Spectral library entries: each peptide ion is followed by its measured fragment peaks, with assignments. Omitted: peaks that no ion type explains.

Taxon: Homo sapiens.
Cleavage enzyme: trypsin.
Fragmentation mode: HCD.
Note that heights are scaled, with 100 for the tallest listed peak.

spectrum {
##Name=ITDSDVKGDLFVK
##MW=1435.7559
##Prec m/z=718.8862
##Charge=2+
120.081/52% [immonium F] | 129.102/100% [y1-H2O] | 130.086/56% [y1-NH3] | 147.113/88% [y1] | 187.144/49% [a2] |
197.127/12% [b2-H2O] | 215.139/36% [b2] | 246.181/32% [y2] | 312.153/15% [b3-H2O] | 393.251/10% [y3] |
506.328/20% [y4] | 554.298/20% [y10^2] | 611.819/23% [y11^2] | 660.362/13% [y6-H2O] | 662.345/38% [y12^2] |
662.845/38% [y12^2 iso1] | 678.384/39% [y6] | 709.874/10% [precursor-H2O^2] | 806.475/32% [y7] | 905.530/21% [y8] |
1044.506/14% [b10] | 1222.623/34% [y11]
}
Reliability: high, 99%

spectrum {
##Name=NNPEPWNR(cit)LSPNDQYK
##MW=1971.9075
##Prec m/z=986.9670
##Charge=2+
101.072/8% [immonium Q] | 129.103/10% [y1-H2O] | 136.077/17% [immonium Y] | 147.114/17% [y1] | 199.109/22% [int PE-CO] |
201.099/7% [a2] | 201.124/8% [int LS] | 212.068/27% [b2-NH3] | 212.104/10% [int NP] | 227.104/55% [int PE] |
229.095/88% [b2] | 256.146/11% [int PW-CO] | 284.140/11% [int PW] | 309.121/23% [b3-NH3] | 310.178/16% [y2] |
326.148/26% [b3] | 341.147/10% [int NPE] | 398.185/14% [int PWN] | 427.196/10% [a4] | 438.165/30% [b4-NH3] |
438.237/15% [y3] | 455.191/28% [b4] | 553.264/7% [y4] | 555.272/7% [int PWNR(cit)] | 751.361/25% [y12-NH3^2] |
759.875/51% [y12^2] | 764.362/89% [y6] | 851.400/100% [y7] | 864.415/17% [y14-NH3^2] | 872.925/22% [y14^2] |
873.426/30% [y14^2 iso1] | 964.479/53% [y8] | 1104.548/7% [y9-NH3] | 1121.566/8% [y9] | 1218.582/13% [y10-NH3] |
1235.603/19% [y10] | 1501.716/29% [y12-NH3] | 1518.744/46% [y12]
}
Reliability: high, 99%

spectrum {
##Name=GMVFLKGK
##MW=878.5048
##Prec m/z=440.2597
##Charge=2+
104.053/10% [immonium M] | 120.081/88% [immonium F] | 129.103/100% [y1-H2O] | 130.086/10% [y1-NH3] | 147.113/10% [y1] |
161.074/73% [a2] | 189.069/69% [b2] | 204.135/19% [y2] | 219.150/14% [int VF-CO] | 242.186/19% [int LK] |
247.145/16% [int VF] | 288.138/15% [b3] | 296.694/5% [y5^2] | 314.219/6% [y3-H2O] | 332.229/31% [y3] |
346.229/26% [y6^2] | 360.228/3% [int VFL] | 389.253/2% [int FLK] | 411.749/7% [y7^2] | 445.314/34% [y4] |
592.383/71% [y5] | 691.451/56% [y6]
}
Reliability: high, 99%